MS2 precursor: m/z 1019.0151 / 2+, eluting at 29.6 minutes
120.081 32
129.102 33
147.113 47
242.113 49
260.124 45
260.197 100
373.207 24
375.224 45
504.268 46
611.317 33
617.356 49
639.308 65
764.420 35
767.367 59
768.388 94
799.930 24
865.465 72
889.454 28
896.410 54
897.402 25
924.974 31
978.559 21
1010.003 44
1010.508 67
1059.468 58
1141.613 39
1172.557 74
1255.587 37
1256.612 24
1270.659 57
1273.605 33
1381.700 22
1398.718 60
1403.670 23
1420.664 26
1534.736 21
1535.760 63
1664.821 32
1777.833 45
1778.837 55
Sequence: STALEHQEYITFLEDLK, 0.99
PTMs: none
Monoisotopic mass: 2036.0102 Da
Error: +2.7 ppm
Bonds covered: 15 of 16
Species: Homo sapiens
Observed mass: 2036.016 Da
Peaks accounted for:
| m/z | ion |
|---|---|
| 120.081 | imm F |
| 129.102 | y1-18 |
| 147.113 | y1 |
| 242.113 | b3-18 |
| 260.124 | b3 |
| 260.197 | y2 |
| 373.207 | b4 |
| 375.224 | y3 |
| 504.268 | y4 |
| 611.317 | a6 |
| 617.356 | y5 |
| 639.308 | b6 |
| 764.420 | y6 |
| 767.367 | b7 |
| 768.388 | y12^2 |
| 865.465 | y7 |
| 889.454 | y14^2 |
| 896.410 | b8 |
| 924.974 | y15^2 |
| 978.559 | y8 |
| 1010.003 | parent-18^2 |
| 1010.508 | parent-17^2 |
| 1059.468 | b9 |
| 1141.613 | y9 |
| 1172.557 | b10 |
| 1255.587 | b11-18 |
| 1270.659 | y10 |
| 1273.605 | b11 |
| 1381.700 | y11-17 |
| 1398.718 | y11 |
| 1420.664 | b12 |
| 1535.760 | y12 |
| 1664.821 | y13 |
| 1777.833 | b15 |
| 1778.837 | b15 iso1 |

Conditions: Sample species: Homo sapiens. Recorded for this sample: run type: fraction series; strain: HEK293; material: cells; fraction: 08. Which fragmentation method? HCD.